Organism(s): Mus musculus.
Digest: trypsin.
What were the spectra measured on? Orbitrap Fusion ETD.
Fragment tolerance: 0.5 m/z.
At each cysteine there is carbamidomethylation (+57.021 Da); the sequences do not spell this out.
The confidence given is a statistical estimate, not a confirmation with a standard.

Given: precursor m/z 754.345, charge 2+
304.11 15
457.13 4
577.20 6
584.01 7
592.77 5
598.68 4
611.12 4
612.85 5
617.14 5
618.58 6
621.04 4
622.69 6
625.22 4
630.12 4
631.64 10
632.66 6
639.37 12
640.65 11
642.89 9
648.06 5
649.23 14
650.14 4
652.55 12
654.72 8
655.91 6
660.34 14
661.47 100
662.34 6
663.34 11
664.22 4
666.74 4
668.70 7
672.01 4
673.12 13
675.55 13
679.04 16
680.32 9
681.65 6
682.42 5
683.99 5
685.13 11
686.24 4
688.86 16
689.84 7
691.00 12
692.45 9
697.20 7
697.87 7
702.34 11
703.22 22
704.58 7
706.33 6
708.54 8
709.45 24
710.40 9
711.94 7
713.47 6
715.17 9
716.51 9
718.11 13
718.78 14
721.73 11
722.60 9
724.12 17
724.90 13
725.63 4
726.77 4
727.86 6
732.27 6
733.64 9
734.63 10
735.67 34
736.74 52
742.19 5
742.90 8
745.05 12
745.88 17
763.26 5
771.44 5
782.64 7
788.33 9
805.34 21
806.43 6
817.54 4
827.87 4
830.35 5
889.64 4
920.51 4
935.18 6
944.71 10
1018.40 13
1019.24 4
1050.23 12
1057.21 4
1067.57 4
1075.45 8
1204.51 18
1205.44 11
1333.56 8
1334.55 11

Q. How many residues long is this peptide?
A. 13 residues.

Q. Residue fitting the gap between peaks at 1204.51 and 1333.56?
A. Observed difference: 129.05. Matching residue: glutamate (E). Residue mass: 129.04.

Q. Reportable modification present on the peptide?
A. No, nothing to report.

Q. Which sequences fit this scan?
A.
1. ADAMAKDRSEEER (99%)

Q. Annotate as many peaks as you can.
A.
661.47 y11 2+
703.22 b7
805.34 y6
1204.51 b11
304.11 y2
649.23 y5
718.78 y12 2+
1205.44 b11 13C
788.33 y6-NH3
1333.56 b12
1075.45 b10
806.43 y6 13C
650.14 y5 13C
920.51 y7

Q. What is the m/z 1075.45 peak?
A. That peak, m/z 1075.45, is b10: the first 10 residues (ADAMAKDRSE), charge 1+.